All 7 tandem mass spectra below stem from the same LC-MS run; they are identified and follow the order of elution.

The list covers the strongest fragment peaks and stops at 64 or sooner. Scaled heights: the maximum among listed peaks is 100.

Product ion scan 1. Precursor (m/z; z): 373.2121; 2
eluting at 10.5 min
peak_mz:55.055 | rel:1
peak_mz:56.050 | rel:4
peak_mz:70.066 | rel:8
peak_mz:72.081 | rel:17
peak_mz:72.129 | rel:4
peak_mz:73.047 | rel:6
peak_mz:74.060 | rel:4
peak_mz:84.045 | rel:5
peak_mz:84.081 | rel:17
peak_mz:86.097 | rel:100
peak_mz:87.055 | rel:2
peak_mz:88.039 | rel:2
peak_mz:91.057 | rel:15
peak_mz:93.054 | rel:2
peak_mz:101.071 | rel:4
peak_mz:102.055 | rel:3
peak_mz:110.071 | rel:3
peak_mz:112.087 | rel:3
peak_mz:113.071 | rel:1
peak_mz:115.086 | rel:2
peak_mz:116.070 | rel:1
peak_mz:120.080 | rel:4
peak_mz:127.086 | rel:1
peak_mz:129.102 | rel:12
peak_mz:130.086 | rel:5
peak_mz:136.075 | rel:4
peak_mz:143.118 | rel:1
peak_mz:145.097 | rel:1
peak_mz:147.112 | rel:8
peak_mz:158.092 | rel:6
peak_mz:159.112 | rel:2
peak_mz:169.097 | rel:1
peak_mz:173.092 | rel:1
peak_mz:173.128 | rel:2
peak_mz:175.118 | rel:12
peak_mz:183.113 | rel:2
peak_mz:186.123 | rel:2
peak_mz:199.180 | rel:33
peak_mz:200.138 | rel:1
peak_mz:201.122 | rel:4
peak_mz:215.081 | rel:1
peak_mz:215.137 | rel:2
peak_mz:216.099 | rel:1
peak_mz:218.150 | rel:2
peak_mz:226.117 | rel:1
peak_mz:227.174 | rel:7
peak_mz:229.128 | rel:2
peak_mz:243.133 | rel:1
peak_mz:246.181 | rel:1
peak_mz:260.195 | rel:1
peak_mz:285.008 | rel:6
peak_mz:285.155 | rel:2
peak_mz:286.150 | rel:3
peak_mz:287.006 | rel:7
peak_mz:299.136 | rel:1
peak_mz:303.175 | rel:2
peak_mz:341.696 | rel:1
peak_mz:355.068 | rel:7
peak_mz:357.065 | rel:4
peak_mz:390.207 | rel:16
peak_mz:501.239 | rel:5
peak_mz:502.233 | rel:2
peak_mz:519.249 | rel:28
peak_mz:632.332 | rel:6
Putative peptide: LLESGAR
Est. probability: 0.90
Alternatives: LIEGSAR [0.05]
The evidence is split between these peptides.
Calculated monoisotopic mass: 744.4130 Da
Protein's organism: Nitrospira moscoviensis
Labelled peaks under the best match: 84.045 (imm(E-H2O)), 86.097 (imm(L/I)), 102.055 (imm(E)), 112.087 (imm(R-NH3)), 158.092 (y1-NH3), 175.118 (y1), 199.180 (a2), 215.137 (int. LE-CO), 227.174 (b2), 229.128 (y2-NH3), 243.133 (int. LE), 286.150 (y3-NH3), 303.175 (y3), 390.207 (y4), 501.239 (y5-H2O), 519.249 (y5), 632.332 (y6)

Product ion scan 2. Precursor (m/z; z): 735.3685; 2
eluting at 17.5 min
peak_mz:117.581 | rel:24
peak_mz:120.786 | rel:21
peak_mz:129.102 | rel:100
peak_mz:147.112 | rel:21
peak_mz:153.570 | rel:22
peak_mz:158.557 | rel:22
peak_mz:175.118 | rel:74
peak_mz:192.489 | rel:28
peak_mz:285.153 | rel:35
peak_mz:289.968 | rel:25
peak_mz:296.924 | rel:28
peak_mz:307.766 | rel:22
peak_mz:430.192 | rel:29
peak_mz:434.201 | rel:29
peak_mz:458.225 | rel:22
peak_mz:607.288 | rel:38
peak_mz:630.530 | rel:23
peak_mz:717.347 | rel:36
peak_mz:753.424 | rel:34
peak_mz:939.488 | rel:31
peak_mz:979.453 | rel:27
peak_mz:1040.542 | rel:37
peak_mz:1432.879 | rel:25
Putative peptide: DGKETADTHGIAVR
Est. probability: 0.90
Calculated monoisotopic mass: 1468.7270 Da
Protein's organism: Nitrospira moscoviensis
Labelled peaks: 175.118 (y1), 430.192 (b4), 753.424 (y7), 939.488 (y9), 1040.542 (y10)

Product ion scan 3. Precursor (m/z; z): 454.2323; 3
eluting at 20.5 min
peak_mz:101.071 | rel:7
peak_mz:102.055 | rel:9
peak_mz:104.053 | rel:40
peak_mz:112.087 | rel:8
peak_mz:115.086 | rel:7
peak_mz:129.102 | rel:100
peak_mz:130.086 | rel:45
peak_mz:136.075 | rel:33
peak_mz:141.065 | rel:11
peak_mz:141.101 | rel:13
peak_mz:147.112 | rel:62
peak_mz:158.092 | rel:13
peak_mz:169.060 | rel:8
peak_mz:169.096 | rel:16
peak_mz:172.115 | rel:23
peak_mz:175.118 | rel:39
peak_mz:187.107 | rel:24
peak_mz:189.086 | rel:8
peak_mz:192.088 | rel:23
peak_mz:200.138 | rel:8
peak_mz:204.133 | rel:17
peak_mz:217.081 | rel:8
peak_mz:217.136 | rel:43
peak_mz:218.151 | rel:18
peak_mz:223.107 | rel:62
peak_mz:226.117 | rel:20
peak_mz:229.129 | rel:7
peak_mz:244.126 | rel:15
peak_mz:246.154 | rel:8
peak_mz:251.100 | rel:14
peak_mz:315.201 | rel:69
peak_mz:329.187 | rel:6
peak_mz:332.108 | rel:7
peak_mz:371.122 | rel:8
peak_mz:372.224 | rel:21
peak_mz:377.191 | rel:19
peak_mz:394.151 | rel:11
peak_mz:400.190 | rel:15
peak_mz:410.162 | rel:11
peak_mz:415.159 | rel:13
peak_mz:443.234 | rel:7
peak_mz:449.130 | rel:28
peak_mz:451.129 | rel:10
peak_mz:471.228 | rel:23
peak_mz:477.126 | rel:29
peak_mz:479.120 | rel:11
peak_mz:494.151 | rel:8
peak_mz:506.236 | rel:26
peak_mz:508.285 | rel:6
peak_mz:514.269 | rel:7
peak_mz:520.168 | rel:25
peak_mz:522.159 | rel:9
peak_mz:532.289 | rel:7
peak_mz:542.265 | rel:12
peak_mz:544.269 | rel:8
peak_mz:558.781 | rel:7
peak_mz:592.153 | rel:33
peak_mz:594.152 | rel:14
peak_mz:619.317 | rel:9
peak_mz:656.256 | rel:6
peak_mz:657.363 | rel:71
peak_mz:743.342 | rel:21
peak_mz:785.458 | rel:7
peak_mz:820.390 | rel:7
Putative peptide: MLSEDKPTGQVR
Est. probability: 0.90
Calculated monoisotopic mass: 1359.6816 Da
Protein's organism: Nitrospira moscoviensis
Labelled peaks: 101.071 (imm(Q)), 102.055 (imm(E)), 104.053 (imm(M)), 112.087 (imm(R-NH3)), 158.092 (y1-NH3), 175.118 (y1), 217.136 (a2), 329.187 (y6++), 558.781 (y10++), 657.363 (y6), 785.458 (y7)
Probable second peptide in the scan: RDQAASNLEMAR (3+, m/z 454.55): 246.154 (y2), 377.191 (y3), 400.190 (b3), 471.228 (b4), 506.236 (y4), 542.265 (b5), 619.317 (y5), 743.342 (b7), 820.390 (y7)

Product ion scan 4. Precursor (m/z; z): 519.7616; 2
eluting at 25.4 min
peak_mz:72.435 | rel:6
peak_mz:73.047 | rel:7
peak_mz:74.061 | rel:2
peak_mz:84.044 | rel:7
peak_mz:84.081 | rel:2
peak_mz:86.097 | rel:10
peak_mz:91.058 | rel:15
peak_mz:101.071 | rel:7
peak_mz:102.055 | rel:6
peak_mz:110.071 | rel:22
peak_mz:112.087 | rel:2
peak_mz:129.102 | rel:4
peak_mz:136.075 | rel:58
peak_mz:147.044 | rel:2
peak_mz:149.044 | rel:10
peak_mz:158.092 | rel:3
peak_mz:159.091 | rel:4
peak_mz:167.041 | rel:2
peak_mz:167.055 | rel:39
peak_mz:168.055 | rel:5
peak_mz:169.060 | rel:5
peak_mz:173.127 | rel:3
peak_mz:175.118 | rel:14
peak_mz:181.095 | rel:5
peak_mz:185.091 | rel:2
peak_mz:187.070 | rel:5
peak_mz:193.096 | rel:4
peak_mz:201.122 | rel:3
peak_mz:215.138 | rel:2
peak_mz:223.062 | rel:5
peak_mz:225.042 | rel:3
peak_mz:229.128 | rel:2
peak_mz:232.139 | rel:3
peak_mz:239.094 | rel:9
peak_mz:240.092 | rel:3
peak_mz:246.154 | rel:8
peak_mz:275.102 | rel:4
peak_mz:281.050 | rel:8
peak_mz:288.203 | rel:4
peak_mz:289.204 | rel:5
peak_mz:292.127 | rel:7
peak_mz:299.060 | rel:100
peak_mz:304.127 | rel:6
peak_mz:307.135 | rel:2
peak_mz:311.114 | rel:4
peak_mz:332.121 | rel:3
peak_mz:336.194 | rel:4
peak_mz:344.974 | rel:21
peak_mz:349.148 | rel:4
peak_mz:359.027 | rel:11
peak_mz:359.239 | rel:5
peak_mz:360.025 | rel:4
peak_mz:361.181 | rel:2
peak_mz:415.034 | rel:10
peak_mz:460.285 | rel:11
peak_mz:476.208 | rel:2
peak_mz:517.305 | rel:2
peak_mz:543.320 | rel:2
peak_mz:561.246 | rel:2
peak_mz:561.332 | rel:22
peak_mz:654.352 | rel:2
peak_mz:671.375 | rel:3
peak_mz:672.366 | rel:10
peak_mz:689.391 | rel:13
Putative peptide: EGYQTTLAR
Est. probability: 0.99
Calculated monoisotopic mass: 1037.5142 Da
Protein's organism: Nitrospira moscoviensis
Labelled peaks: 74.061 (imm(T)), 84.044 (imm(E-H2O)), 86.097 (imm(L/I)), 101.071 (imm(Q)), 102.055 (a1), 112.087 (imm(R-NH3)), 136.075 (imm(Y)), 158.092 (y1-NH3), 169.060 (b2-H2O), 175.118 (y1), 187.070 (b2), 229.128 (y2-NH3), 246.154 (y2), 332.121 (b3-H2O), 336.194 (y6-H2O++), 349.148 (int. GYQ), 359.239 (y3), 460.285 (y4), 543.320 (y5-H2O), 561.332 (y5), 671.375 (y6-H2O), 672.366 (y6-NH3), 689.391 (y6)

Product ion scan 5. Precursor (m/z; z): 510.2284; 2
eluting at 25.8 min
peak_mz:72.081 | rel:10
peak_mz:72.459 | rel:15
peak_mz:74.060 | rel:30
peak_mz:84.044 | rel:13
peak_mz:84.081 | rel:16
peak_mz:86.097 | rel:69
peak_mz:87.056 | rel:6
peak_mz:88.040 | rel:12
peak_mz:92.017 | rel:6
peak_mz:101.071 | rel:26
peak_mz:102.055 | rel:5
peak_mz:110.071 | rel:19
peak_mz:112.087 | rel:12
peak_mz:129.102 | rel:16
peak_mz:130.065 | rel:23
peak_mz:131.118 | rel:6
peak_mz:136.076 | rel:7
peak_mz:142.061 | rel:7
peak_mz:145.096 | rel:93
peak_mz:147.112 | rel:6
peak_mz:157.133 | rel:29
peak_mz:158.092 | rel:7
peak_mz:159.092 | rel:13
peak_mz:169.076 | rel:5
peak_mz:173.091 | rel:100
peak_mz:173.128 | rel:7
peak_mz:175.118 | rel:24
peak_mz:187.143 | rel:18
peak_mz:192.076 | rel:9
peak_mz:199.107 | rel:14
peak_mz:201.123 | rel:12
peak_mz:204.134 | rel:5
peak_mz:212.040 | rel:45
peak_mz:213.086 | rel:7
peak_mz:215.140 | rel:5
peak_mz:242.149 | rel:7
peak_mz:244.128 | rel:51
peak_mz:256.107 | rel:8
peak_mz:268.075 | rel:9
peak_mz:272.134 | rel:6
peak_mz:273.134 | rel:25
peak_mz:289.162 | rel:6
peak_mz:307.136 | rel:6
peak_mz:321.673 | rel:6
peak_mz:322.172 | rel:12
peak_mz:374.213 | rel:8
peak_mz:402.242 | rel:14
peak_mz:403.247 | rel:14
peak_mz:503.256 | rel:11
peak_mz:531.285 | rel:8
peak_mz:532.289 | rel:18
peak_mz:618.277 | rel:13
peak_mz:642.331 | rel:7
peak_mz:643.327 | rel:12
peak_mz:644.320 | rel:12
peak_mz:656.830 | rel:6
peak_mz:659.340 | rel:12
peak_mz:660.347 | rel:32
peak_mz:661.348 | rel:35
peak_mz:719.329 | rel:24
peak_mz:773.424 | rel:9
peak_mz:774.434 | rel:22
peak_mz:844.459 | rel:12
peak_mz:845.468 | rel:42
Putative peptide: NWTDEAQR
Est. probability: 0.90
Calculated monoisotopic mass: 1018.4468 Da
Protein's organism: Nitrospira moscoviensis
Labelled peaks: 74.060 (imm(T)), 84.044 (imm(E-H2O)), 87.056 (a1), 88.040 (imm(D)), 101.071 (imm(Q)), 102.055 (imm(E)), 112.087 (imm(R-NH3)), 158.092 (y1-NH3), 159.092 (imm(W)), 175.118 (y1), 273.134 (a2), 374.213 (y3), 503.256 (y4), 618.277 (y5), 719.329 (y6)

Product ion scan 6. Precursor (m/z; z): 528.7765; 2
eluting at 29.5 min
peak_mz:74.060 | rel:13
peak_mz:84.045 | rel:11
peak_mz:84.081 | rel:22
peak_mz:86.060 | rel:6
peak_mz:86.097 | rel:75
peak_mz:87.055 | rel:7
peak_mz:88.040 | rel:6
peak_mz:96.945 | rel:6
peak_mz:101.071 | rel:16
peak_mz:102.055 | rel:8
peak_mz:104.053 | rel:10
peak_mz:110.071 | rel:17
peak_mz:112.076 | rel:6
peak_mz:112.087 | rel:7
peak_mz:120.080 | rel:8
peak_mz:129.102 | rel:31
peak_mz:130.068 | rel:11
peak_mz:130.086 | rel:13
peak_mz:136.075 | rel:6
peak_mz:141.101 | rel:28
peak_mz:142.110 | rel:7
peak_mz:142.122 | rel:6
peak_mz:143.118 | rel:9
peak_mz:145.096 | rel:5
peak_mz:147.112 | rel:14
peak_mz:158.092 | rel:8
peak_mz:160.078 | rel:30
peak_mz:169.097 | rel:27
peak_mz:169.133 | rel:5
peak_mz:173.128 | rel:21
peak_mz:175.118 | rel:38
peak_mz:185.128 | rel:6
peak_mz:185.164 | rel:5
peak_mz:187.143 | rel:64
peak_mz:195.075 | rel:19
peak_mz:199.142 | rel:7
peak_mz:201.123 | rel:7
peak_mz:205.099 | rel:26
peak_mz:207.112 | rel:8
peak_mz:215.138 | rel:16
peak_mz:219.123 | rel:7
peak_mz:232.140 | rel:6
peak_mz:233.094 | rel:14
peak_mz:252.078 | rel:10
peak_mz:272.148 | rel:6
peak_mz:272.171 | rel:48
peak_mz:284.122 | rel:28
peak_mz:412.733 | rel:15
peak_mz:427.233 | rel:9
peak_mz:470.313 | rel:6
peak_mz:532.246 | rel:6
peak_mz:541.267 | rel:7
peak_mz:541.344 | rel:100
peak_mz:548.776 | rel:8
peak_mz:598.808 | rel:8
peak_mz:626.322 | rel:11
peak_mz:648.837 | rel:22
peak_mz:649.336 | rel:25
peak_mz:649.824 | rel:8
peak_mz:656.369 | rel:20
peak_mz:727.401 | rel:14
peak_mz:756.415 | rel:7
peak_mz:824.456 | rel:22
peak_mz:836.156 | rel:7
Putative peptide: MTPADPAVVR
Est. probability: 0.99
Calculated monoisotopic mass: 1055.5434 Da
Protein's organism: Nitrospira moscoviensis
Labelled peaks: 74.060 (imm(T)), 88.040 (imm(D)), 104.053 (imm(M)), 112.087 (imm(R-NH3)), 158.092 (y1-NH3), 175.118 (y1), 205.099 (a2), 233.094 (b2), 284.122 (int. PAD), 412.733 (y8++), 541.344 (y5), 656.369 (y6), 727.401 (y7), 824.456 (y8)

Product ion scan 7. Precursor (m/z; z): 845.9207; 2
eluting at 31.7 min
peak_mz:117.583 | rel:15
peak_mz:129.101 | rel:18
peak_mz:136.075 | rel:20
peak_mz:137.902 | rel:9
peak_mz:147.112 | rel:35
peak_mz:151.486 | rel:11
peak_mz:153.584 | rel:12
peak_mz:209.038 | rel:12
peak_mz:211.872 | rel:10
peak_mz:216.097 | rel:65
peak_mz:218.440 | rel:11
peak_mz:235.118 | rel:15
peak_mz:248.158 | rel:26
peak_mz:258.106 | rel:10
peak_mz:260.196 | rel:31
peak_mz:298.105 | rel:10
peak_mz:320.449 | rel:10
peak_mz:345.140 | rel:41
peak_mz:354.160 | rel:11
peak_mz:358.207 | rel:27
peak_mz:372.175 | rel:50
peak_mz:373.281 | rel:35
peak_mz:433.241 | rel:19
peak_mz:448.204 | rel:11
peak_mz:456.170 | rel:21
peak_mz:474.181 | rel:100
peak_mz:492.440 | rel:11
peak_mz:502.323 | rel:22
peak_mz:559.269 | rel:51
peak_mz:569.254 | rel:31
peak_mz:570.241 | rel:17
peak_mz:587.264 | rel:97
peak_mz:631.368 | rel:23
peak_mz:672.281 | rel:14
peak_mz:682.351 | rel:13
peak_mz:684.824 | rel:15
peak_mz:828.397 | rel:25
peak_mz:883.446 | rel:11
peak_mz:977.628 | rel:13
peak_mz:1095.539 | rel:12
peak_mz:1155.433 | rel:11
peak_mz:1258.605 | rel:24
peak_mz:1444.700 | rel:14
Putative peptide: EADEARPINVYGQTK
Est. probability: 0.90
Calculated monoisotopic mass: 1689.8322 Da
Protein's organism: Nitrospira moscoviensis
Labelled peaks: 129.101 (y1-H2O), 136.075 (imm(Y)), 147.112 (y1), 248.158 (y2), 298.105 (b3-H2O), 358.207 (y3-H2O), 433.241 (y4), 672.281 (b6), 1095.539 (b10), 1258.605 (b11)

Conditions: The sample comes from Nitrospira moscoviensis. The proteins were cleaved with trypsin. Spectra from Q Exactive.